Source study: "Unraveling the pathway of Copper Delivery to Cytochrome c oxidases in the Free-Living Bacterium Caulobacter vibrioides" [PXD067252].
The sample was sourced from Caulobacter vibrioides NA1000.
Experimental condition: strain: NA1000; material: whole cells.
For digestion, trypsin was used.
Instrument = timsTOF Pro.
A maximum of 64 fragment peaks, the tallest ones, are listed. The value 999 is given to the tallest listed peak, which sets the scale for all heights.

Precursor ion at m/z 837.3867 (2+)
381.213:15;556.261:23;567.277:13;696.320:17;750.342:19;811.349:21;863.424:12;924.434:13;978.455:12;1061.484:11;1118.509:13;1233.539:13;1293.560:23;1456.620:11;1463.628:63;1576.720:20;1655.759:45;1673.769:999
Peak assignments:
y3 +YAK 381.213
y5 +GE 567.277
y6 +E 696.320
y7 +D 811.349
y8 +I 924.434
y9 +H 1061.484
y10 +G 1118.509
y11 +D 1233.539
y13 +TE 1463.628
y14 +L 1576.720
b5 556.261
b7 +GH 750.342
b8 +I 863.424
b9 +D 978.455
b12 +EGE 1293.560
b13 +Y 1456.620
parent 1673.769
Candidates:
* PLTEDGHIDEGEYAK 0.99
Theoretical neutral mass: 1672.7580 Da | Error: +0.5 ppm | Matched intensity: 97% | Cleavages seen: 11 of 14 | Organism: Caulobacter vibrioides | Stretches of unproven order: T3-E4, G11-E12, A14-K15